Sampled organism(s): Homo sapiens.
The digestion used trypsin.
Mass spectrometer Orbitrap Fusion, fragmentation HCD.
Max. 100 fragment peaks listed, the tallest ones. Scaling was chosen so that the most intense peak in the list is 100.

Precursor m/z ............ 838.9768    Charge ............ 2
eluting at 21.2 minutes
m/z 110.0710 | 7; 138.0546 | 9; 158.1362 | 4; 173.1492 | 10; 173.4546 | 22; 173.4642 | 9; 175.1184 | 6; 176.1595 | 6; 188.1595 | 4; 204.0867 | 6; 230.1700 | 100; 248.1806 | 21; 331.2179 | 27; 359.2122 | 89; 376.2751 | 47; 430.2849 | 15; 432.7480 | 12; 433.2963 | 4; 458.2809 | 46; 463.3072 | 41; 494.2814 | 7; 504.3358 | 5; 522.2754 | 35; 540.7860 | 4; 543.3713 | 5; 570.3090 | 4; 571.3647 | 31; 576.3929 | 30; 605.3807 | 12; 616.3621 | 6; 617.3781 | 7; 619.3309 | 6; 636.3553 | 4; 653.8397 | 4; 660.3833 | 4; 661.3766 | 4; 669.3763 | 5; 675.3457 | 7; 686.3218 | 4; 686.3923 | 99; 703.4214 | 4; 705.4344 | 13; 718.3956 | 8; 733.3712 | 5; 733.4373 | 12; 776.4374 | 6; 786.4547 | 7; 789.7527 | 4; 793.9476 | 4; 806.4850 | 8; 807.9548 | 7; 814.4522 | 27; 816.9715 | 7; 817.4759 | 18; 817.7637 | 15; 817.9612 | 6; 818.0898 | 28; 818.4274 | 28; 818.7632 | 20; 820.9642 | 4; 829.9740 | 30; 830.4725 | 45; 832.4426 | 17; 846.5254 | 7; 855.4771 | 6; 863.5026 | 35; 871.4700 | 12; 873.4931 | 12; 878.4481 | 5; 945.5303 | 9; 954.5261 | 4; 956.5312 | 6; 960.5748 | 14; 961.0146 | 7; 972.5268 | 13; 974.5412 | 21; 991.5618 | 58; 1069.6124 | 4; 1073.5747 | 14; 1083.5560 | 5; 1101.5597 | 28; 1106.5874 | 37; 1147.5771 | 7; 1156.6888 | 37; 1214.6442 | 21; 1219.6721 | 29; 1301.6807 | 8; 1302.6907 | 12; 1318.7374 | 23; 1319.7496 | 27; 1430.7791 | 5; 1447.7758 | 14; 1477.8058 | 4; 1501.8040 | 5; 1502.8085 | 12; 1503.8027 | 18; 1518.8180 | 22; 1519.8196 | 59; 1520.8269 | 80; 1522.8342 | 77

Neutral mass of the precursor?
1675.939 Da, the result of (m/z minus 1.00728) times 2.

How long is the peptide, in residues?
11 amino acid residues.

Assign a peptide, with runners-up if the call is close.
* [TMT6plex]-EVLDQGTEISK[TMT6plex] - 99%

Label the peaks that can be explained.
230.17 is tag ion, 331.22 is a1, 359.21 is b1, 376.28 is y1, 430.28 is a2, 458.28 is b2, 463.31 is y2, 543.37 is a3, 571.36 is b3, 576.39 is y3, 686.39 is b4, 705.43 is y4, 786.45 is a5, 806.49 is y5, 814.45 is b5, 829.97 is precursor-18(2+), 830.47 is precursor-18(2+) isotope, 863.50 is y6, 871.47 is b6, 972.53 is b7, 974.54 is y7-17, 991.56 is y7, 1083.56 is b8-18, 1101.56 is b8, 1106.59 is y8, 1214.64 is b9, 1219.67 is y9, 1301.68 is b10, 1302.69 is b10 isotope, 1318.74 is y10, 1319.75 is y10 isotope

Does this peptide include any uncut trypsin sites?
No site was missed.

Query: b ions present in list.
b1, b2, b3, b4, b5, b6, b7, b8, b9 and b10.